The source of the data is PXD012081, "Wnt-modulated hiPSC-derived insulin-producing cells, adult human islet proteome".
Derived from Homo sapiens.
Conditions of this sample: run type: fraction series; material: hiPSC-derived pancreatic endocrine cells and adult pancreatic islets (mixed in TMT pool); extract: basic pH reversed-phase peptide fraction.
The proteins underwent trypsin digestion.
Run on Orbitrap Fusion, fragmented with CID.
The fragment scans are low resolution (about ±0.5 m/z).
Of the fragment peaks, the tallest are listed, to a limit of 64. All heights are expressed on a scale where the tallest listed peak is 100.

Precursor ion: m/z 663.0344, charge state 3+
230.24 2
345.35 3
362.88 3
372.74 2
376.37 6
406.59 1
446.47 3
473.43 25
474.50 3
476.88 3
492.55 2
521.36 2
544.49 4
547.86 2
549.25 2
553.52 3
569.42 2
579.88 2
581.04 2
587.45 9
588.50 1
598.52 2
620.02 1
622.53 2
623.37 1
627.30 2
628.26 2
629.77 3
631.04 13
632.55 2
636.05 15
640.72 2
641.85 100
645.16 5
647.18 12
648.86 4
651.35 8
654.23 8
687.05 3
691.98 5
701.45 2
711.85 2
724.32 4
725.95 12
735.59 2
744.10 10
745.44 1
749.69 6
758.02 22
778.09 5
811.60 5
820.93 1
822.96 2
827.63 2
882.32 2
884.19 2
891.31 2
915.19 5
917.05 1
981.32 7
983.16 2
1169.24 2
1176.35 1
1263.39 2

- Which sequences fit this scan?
  [+229.1629]-LC[+57.0215]AGIM[+15.9949]ITASHNPK[+229.1629]
Posterior probability: 99%

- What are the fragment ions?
  473.43 y2 | 758.02 b12 2+ | 587.45 y3 | 376.37 y1 | 811.60 y5 | 691.98 b11-H2O 2+ | 724.32 y4 | 544.49 b8-H2O 2+ | 553.52 b8 2+ | 362.88 y4 2+ | 474.50 y2 isotope | 632.55 b10 2+ | 588.50 y3 isotope

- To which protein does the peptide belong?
  Phosphopentomutase (PGM2, Q96G03), residues 156 to 169.